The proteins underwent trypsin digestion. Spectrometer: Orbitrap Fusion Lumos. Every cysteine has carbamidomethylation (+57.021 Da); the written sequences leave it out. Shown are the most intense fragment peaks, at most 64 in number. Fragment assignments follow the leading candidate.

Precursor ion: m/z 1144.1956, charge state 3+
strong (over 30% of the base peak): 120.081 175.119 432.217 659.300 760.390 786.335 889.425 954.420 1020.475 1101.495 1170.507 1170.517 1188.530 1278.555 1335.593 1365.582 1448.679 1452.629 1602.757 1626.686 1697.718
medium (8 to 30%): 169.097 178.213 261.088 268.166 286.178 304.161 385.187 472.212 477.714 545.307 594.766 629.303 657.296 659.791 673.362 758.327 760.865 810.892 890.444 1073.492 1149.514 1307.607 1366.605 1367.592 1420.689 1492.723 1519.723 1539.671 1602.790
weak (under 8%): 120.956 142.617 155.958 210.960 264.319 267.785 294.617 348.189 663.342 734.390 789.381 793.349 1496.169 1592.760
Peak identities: 175.119 (y1 +R), 304.161 (y2 +E), 432.217 (y3 +Q), 545.307 (y4 +L), 673.362 (y5 +Q), 760.390 (y6 +S), 889.425 (y7 +E), 1020.475 (y8 +M), 1149.514 (y9 +E), 1278.555 (y10 +E), 1365.582 (y11 +S), 1452.629 (y12 +S), 1539.671 (y13 +S), 1626.686 (y14 +S), 1697.718 (y15 +A), 472.212 (b4), 657.296 (b6 +GQ), 786.335 (b7 +E), 954.420 (b9 +PA), 477.714 (b9 2+), 1101.495 (b10 +F), 1188.530 (b11 +S), 594.766 (b11 2+), 1335.593 (b12 +F), 1448.679 (b13 +L), 1519.723 (b14 +A), 810.892 (b15 2+ +T), 1170.517 (b11-H2O), 659.300 (b12-H2O 2+), 659.791 (b12-NH3 2+), 1602.757 (b15-H2O), 1073.492 (a10), 1420.689 (a13), 169.097 (PA internal), 261.088 (EM internal), 268.166 (LAT-H2O internal), 286.178 (LAT internal), 348.189 (SFL internal), 120.081 (Imm-F)
Likeliest peptide: ERGEGQEPAFSFLATLASSSSEEMESQLQER (99%)
Modifications: none | Calculated mass: 3429.5631 Da | Bond coverage: 25 of 30 | Residues the ladder does not order: E1-E4, G5-Q6, P8-A9